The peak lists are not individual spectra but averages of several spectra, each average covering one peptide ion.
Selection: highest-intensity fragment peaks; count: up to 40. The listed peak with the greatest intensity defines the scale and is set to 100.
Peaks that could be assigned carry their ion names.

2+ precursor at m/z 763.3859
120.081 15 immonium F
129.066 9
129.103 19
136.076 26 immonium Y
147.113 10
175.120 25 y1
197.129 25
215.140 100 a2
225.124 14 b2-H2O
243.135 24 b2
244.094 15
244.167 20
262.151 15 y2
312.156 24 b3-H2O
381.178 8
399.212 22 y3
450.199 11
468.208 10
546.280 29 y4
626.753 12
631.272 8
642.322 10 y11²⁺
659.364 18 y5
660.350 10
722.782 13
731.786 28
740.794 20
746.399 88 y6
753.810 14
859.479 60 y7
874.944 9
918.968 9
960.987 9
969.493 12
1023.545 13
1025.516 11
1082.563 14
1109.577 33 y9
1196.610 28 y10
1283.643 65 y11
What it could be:
- EISSSYISLFHSR | 0.99
Modifications: none
Calculated monoisotopic mass: 1524.7573 Da

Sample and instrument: The sample comes from Escherichia coli. The spectra were recorded with HCD fragmentation.